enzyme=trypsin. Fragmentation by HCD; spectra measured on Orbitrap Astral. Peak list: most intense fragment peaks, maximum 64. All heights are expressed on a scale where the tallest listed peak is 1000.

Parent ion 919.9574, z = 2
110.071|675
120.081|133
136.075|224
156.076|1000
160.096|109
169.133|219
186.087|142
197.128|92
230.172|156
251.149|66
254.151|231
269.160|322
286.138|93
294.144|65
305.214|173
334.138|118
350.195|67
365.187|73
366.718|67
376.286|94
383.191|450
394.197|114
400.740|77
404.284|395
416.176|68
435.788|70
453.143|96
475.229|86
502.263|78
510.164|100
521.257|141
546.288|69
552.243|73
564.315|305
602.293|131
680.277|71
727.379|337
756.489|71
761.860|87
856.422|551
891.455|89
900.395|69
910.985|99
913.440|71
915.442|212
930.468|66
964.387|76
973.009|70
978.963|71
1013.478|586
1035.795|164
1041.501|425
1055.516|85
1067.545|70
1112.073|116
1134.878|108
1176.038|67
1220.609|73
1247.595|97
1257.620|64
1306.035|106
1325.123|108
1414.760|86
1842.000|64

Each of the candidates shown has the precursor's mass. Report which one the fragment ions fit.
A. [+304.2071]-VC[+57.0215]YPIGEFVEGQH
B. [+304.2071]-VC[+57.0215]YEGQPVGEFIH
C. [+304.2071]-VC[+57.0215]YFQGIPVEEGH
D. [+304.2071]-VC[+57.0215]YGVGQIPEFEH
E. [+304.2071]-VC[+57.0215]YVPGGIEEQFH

B. Looking at matched b and y ions, we get 4 for A, 9 for B, 4 for C, 5 for D and 5 for E.

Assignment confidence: confident, 99%
Fragment annotation: H immonium 110.071 | F immonium 120.081 | Y immonium 136.075 | y1 156.076 | internal-PV-CO 169.133 | internal-GQ 186.087 | internal-PV 197.128 | y2-H2O 251.149 | internal-PVG 254.151 | y2 269.160 | intact tag 305.214 | internal-GEF 334.138 | a1 376.286 | internal-PVGE 383.191 | b1 404.284 | internal-C[+57.0215]YE 453.143 | internal-C[+57.0215]YEG 510.164 | b2 564.315 | y5 602.293 | b3 727.379 | b4 856.422 | b5 913.440 | b6 1041.501